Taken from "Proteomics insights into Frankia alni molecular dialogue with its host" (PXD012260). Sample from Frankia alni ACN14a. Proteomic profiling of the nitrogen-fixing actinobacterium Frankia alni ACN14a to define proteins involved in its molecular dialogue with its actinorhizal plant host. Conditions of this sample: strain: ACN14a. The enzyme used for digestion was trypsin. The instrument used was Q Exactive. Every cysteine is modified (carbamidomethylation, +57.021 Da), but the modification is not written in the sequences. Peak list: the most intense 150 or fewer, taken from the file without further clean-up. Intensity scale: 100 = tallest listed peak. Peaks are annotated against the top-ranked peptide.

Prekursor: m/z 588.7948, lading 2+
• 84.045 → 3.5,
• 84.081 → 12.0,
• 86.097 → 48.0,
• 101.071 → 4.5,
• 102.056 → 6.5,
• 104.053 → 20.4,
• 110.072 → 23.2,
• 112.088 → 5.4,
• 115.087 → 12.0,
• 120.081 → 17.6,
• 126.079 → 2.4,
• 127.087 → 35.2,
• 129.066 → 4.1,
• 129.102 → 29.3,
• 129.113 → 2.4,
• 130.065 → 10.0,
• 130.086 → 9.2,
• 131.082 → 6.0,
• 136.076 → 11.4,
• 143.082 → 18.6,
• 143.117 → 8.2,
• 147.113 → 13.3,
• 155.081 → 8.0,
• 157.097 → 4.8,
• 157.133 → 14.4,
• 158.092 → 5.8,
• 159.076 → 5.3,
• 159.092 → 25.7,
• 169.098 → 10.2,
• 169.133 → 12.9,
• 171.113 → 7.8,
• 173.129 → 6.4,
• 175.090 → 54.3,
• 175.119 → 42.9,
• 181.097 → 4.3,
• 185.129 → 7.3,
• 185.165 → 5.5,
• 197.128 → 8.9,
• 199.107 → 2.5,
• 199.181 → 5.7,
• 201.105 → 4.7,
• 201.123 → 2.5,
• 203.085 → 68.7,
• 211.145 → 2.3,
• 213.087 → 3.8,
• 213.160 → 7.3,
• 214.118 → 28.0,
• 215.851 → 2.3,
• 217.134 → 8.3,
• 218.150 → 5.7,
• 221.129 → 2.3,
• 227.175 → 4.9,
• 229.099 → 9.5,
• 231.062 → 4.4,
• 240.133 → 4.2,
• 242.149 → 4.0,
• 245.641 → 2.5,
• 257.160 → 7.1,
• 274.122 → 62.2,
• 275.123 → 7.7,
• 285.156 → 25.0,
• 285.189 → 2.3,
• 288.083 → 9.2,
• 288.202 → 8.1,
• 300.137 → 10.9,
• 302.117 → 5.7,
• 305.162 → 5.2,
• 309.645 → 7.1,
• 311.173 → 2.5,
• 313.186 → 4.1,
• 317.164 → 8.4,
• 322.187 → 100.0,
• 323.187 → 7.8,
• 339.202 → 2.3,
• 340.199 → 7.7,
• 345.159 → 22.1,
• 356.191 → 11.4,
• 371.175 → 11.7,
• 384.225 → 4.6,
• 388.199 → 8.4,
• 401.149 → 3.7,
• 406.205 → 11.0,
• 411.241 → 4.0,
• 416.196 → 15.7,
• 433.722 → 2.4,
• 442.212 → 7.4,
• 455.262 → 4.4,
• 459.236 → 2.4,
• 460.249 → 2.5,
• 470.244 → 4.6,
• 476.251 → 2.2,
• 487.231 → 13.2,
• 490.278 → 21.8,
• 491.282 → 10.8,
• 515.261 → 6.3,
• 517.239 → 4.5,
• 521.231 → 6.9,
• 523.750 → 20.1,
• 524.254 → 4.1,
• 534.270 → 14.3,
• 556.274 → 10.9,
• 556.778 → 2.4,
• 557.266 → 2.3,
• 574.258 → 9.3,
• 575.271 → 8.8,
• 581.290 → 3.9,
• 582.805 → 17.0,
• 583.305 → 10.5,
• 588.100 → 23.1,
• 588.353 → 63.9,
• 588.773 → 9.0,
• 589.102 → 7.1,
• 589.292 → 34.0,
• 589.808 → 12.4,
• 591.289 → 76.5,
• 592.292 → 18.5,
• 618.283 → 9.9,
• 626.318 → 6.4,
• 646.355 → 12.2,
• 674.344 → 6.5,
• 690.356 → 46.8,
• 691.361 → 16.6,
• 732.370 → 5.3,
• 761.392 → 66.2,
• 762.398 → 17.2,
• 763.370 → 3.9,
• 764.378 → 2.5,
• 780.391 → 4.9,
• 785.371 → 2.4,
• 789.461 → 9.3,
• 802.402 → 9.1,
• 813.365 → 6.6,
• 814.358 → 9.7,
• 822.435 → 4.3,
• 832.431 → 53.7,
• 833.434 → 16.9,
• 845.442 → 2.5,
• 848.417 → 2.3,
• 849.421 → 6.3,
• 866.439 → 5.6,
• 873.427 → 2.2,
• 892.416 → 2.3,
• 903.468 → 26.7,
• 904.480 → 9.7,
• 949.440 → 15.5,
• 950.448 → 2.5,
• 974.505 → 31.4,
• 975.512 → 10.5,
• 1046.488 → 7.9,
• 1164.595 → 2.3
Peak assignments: 175.119 is y1 +R | 322.187 is y2 +F | 534.270 is y4 +PD | 591.289 is y5 +G | 690.356 is y6 +V | 761.392 is y7 +A | 832.431 is y8 +A | 903.468 is y9 +A | 974.505 is y10 +A | 203.085 is b2 +AM | 274.122 is b3 +A | 345.159 is b4 +A | 416.196 is b5 +A | 487.231 is b6 +A | 158.092 is y1-NH3 | 305.162 is y2-NH3 | 517.239 is y4-NH3 | 574.258 is y5-NH3 | 175.090 is a2 | 317.164 is a4 | 388.199 is a5 | 459.236 is a6 | 115.087 is int AA-CO | 127.087 is int GP-CO | 129.102 is int VG-CO | 143.082 is int AA | 143.117 is int AV-CO | 155.081 is int GP | 157.097 is int VG | 171.113 is int AV | 213.087 is int PD | 214.118 is int AAA | 242.149 is int AAV | 285.156 is int AAAA | 313.186 is int AAAV | 104.053 is M immonium | 112.088 is R-NH3 immonium | 120.081 is F immonium | 129.113 is R immonium | 275.123 is b3 isotope | 323.187 is y2 isotope | 592.292 is y5 isotope | 691.361 is y6 isotope | 762.398 is y7 isotope | 833.434 is y8 isotope | 975.512 is y10 isotope
Best candidate: AMAAAAVGPDFR (99%)
PTMs: none
Elemental formula: C51H81N15O15S
Monoisotopic mass: 1175.5757 Da
Explained intensity: 55%
Bond coverage: 9 of 11
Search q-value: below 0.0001
Observed mass: 1175.575 Da
Order not shown by the fragments: A1-M2, P9-D10